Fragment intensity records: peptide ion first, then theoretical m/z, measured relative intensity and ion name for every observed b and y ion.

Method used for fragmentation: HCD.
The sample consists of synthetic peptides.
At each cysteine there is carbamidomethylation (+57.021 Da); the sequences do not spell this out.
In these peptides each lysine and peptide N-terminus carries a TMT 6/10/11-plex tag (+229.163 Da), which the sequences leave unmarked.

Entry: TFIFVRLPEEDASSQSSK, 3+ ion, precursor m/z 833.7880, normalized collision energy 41
331.218	66	b1
376.276	65	y1
463.308	55	y2
478.286	70	b2
497.308	42	b6(2+)
550.340	71	y3
591.370	100	b3
666.898	9	b9(2+)
678.398	20	y4
731.419	9	b10(2+)
738.439	84	b4
765.430	28	y5
788.932	56	b11(2+)
824.451	8	b12(2+)
837.507	27	b5
852.462	21	y6
923.500	38	y7
993.608	9	b6
1038.526	9	y8
1085.073	6	y17(2+)
1167.569	7	y9
1393.664	10	y11
1576.857	6	b11

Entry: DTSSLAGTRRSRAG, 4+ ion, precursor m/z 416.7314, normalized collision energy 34
147.076	3	y2
273.659	3	y5(2+)
303.178	4	y3
311.178	12	y9(3+)
345.197	32	b1
348.872	20	y10(3+)
377.883	16	y11(3+)
390.210	7	y4
406.894	7	y12(3+)
430.744	32	y8(2+)
440.576	12	y13(3+)
446.245	51	b2
466.263	100	y9(2+)
522.805	35	y10(2+)
533.277	49	b3
546.311	5	y5
566.321	27	y11(2+)
609.837	9	y12(2+)
620.309	80	b4
660.361	8	y13(2+)
733.393	8	b5

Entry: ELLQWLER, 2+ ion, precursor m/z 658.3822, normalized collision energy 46
175.119	100	y1
304.162	11	y2
359.213	84	b1
417.246	8	y3
472.297	97	b2
585.381	93	b3
603.325	10	y4
713.440	86	b4
731.383	6	y5
844.468	9	y6
899.519	7	b5
957.552	17	y7

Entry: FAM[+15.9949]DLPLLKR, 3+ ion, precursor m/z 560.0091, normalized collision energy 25
175.119	2	y1
428.303	2	y5(2+)
484.845	100	y6(2+)
710.338	33	b4
752.454	3	b9(2+)
823.422	2	b5

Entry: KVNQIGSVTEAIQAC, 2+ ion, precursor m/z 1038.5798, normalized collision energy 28
179.048	9	y1
250.086	8	y2
378.144	15	y3
491.228	5	y4
562.265	3	y5
587.428	3	b1
593.371	4	b7(2+)
642.906	11	b8(2+)
686.497	3	b2
691.308	1	y6
693.429	9	b9(2+)
757.951	37	b10(2+)
792.356	2	y7
793.469	100	b11(2+)
800.539	2	b3
850.011	61	b12(2+)
914.041	66	b13(2+)
928.598	4	b4
949.559	40	b14(2+)
1041.682	8	b5
1098.703	2	b6
1185.736	3	b7
1284.804	6	b8
1385.852	3	b9
1514.894	4	b10
1585.931	5	b11
1699.015	6	b12

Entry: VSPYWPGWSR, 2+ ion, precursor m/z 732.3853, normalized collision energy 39
175.119	81	y1
262.151	14	y2
329.239	100	b1
416.271	80	b2
505.252	7	y4
513.323	5	b3
602.305	71	y5
676.387	73	b4
788.384	18	y6
862.466	42	b5
951.447	7	y7
1016.540	15	b7
1048.500	44	y8
1135.532	47	y9
1289.652	8	b9